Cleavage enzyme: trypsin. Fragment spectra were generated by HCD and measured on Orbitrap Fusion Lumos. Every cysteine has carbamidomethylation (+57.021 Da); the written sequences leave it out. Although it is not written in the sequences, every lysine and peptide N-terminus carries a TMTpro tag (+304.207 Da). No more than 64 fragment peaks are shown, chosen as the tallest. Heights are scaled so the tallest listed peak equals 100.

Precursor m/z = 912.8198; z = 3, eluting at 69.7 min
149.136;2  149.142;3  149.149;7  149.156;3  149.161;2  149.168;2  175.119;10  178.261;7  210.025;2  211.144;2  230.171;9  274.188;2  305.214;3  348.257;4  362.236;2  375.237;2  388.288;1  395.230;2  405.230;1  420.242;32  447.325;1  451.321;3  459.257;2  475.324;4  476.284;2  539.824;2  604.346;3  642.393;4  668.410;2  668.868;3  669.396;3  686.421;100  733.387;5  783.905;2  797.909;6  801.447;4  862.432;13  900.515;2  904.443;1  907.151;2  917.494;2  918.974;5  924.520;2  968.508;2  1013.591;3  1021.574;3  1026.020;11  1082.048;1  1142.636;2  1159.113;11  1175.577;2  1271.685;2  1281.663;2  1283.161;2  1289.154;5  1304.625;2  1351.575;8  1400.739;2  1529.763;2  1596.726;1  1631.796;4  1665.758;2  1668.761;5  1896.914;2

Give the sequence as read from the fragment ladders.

The precursor at m/z 912.8198, charge 3+, has a neutral mass of 2735.438 Da.

y series | from C-terminus | start H2O + H+ (19.018):
y1 175.119: +156.101 = R
y2 274.188: +99.069 = V
y3 375.237: +101.049 = T
y4 476.284: +101.047 = T
y6 686.421: +210.137 = a gap consistent with L/I + P
y7 801.447: +115.026 = D
y8 900.515: +99.068 = V
y9 1013.591: +113.076 = L/I
y10 1142.636: +129.045 = E
y11 1271.685: +129.049 = E
y12 1400.739: +129.054 = E
y13 1529.763: +129.024 = E
What remains between the final y ion and the whole peptide (MH+)? 1206.68 = an unread stretch

What the steps support is [1206.68]EEEELVD[210.137]TTVR; they leave the rest open. Each L may be isoleucine.

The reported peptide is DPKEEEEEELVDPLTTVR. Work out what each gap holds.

Gap 1206.68 -> [TMTpro]-DPK[TMTpro]EE (1206.674)
Gap 210.137 -> PL (210.137)
Whole peptide: calculated 2735.436 Da, measured 2735.438.

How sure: secure, 99%
Fragment ions: y1 at 175.119, int. PL at 211.144, y2 at 274.188, cleaved tag at 305.214, y3 at 375.237, b1 at 420.242, y4-NH3 at 459.257, y4 at 476.284, b4^2 at 539.824, b5^2 at 604.346, y6-H2O at 668.410, b6^2 at 668.868, y6-NH3 at 669.396, y6 at 686.421, b7^2 at 733.387, b8^2 at 797.909, y7 at 801.447, b9^2 at 862.432, y8 at 900.515, prec-NH3^3 at 907.151, int. PKEEE at 917.494, b10^2 at 918.974, b11^2 at 968.508, y9 at 1013.591, b12^2 at 1026.020, y10 at 1142.636, y17^2 at 1159.113, y11 at 1271.685, b17^2 at 1281.663, y12 at 1400.739, y13 at 1529.763